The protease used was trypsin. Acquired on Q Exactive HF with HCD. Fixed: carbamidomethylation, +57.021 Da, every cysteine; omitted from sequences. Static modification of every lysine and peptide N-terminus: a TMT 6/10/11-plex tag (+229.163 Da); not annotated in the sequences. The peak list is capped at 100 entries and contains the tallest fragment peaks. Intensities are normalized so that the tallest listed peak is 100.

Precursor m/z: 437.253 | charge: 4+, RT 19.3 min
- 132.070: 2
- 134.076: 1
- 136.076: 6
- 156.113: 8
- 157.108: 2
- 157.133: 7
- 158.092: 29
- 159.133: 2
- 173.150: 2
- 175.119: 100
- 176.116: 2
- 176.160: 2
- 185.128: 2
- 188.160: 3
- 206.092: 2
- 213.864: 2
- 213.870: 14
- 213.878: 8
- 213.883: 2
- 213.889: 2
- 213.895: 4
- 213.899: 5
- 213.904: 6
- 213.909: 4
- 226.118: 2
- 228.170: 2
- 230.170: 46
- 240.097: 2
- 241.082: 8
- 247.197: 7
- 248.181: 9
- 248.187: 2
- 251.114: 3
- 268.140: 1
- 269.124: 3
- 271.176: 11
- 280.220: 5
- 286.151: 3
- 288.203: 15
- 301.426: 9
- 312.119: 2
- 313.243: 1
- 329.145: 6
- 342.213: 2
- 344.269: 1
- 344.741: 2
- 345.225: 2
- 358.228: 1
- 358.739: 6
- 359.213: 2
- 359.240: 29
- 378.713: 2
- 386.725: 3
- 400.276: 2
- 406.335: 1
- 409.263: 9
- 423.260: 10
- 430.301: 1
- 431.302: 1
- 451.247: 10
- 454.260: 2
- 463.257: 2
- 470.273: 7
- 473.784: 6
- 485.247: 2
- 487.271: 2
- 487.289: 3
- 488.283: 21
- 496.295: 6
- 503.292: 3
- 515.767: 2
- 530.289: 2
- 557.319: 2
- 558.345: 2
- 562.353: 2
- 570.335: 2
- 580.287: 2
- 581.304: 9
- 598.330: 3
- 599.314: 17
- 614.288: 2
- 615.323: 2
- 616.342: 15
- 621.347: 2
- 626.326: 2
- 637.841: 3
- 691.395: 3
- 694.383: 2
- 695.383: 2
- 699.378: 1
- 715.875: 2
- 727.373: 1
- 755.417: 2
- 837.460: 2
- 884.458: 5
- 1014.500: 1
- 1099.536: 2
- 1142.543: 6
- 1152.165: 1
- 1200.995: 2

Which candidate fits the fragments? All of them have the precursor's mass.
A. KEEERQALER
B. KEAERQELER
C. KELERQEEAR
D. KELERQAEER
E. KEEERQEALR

E
Matching the b and y ions to the spectrum gives 9 for A, 5 for B, 4 for C, 4 for D and 13 for E.

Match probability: 0.99
Peak labels:
y1-H2O+: 157.108
internal-AL-CO: 157.133
y1-NH3+: 158.092
y1+: 175.119
internal-AL: 185.128
whole tag: 230.170
internal-ER-H2O: 268.140
y2-NH3+: 271.176
internal-ER: 286.151
y2+: 288.203
internal-QEA: 329.145
y3-NH3+: 342.213
b2++: 358.739
y3+: 359.240
y6++: 386.725
b3++: 423.260
y7++: 451.247
b7+++: 463.257
y4-H2O+: 470.273
internal-RQEA: 485.247
y4+: 488.283
y8++: 515.767
b5-NH3++: 557.319
y9++: 580.287
y5-H2O+: 598.330
y5-NH3+: 599.314
y5+: 616.342
b6-NH3++: 621.347
b7++: 694.383
y6-NH3+: 755.417
y7-NH3+: 884.458
y9-NH3+: 1142.543